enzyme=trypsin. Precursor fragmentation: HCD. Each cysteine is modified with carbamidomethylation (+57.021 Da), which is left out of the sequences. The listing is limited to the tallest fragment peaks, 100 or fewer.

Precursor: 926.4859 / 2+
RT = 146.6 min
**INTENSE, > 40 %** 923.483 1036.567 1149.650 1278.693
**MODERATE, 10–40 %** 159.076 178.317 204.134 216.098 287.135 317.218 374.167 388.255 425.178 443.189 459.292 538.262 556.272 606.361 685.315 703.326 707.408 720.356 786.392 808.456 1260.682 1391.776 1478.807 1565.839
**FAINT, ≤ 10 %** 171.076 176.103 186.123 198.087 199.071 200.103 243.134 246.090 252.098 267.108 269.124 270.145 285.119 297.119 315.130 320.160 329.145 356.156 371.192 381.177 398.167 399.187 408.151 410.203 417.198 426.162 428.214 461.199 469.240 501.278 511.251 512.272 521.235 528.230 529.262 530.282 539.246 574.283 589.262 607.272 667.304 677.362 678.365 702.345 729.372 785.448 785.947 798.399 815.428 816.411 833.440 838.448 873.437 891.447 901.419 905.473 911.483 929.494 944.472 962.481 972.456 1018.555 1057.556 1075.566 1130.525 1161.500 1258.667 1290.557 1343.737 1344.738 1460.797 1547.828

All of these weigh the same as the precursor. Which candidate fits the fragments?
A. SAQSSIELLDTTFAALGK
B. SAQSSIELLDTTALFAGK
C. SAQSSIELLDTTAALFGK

SAQSSIELLDTTFAALGK, labeled A.

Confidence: 99%
Identified fragments: 204.134 [y2] | 317.218 [y3] | 388.255 [y4] | 459.292 [y5] | 606.361 [y6] | 707.408 [y7] | 808.456 [y8] | 923.483 [y9] | 1036.567 [y10] | 1149.650 [y11] | 1278.693 [y12] | 1391.776 [y13] | 1478.807 [y14] | 1565.839 [y15] | 159.076 [b2] | 287.135 [b3] | 374.167 [b4] | 461.199 [b5] | 574.283 [b6] | 703.326 [b7] | 816.411 [b8] | 929.494 [b9] | 186.123 [y2-H2O] | 905.473 [y9-H2O] | 1018.555 [y10-H2O] | 1260.682 [y12-H2O] | 1460.797 [y14-H2O] | 1547.828 [y15-H2O] | 838.448 [y16-H2O++] | 269.124 [b3-H2O] | 356.156 [b4-H2O] | 443.189 [b5-H2O] | 556.272 [b6-H2O] | 685.315 [b7-H2O] | 798.399 [b8-H2O] | 911.483 [b9-H2O] | 198.087 [QS-H2O internal] | 200.103 [AQ internal] | 216.098 [QS internal] | 243.134 [IE internal] | 320.160 [TFA internal] | 417.198 [SSIE internal]